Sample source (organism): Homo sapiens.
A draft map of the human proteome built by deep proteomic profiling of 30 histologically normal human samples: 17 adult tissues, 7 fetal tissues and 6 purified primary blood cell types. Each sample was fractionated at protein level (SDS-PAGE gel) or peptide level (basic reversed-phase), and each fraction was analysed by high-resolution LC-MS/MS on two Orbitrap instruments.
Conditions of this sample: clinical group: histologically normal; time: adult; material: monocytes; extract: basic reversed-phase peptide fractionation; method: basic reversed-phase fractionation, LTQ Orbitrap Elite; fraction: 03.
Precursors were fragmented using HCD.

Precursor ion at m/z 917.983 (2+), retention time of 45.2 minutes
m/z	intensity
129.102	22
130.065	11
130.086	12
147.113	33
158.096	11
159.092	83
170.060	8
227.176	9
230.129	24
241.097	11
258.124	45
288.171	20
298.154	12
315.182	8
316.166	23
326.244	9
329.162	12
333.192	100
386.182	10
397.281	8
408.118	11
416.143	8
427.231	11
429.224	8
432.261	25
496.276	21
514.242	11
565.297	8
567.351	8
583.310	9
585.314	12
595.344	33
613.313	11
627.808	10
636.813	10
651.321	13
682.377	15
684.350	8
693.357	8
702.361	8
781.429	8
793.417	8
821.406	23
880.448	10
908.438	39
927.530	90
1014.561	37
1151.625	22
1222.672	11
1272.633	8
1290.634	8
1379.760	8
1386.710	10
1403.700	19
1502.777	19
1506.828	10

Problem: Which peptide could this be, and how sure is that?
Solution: WAAGAGVAHSPPSTLVWK
Conf.: 0.99
Lower-ranked matches: -

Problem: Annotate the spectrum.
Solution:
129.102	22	y1-H2O
130.065	11	unassigned
130.086	12	y1-NH3
147.113	33	y1
158.096	11	unassigned
159.092	83	imm(W)
170.060	8	unassigned
227.176	9	unassigned
230.129	24	a2
241.097	11	unassigned
258.124	45	b2
288.171	20	unassigned
298.154	12	unassigned
315.182	8	y2-H2O
316.166	23	y2-NH3
326.244	9	unassigned
329.162	12	b3
333.192	100	y2
386.182	10	b4
397.281	8	unassigned
408.118	11	unassigned
416.143	8	unassigned
427.231	11	unassigned
429.224	8	unassigned
432.261	25	y3
496.276	21	internal-PPSTL
514.242	11	b6
565.297	8	unassigned
567.351	8	unassigned
583.310	9	unassigned
585.314	12	a7
595.344	33	internal-PPSTLV
613.313	11	b7
627.808	10	unassigned
636.813	10	b14-H2O++
651.321	13	unassigned
682.377	15	unassigned
684.350	8	b8
693.357	8	b15-H2O++
702.361	8	b15++
781.429	8	unassigned
793.417	8	a9
821.406	23	b9
880.448	10	a10
908.438	39	b10
927.530	90	y8
1014.561	37	y9
1151.625	22	y10
1222.672	11	y11
1272.633	8	unassigned
1290.634	8	b14
1379.760	8	unassigned
1386.710	10	unassigned
1403.700	19	b15
1502.777	19	b16
1506.828	10	y15

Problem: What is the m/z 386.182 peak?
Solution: m/z 386.182 is b4: the first 4 residues (WAAG), charge 1+.

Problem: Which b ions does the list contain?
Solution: b2, b3, b4, b6, b7, b8, b9, b10, b14, b15 and b16.

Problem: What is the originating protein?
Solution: Lamin-B2 (LMNB2, Q03252), residues 532 to 549.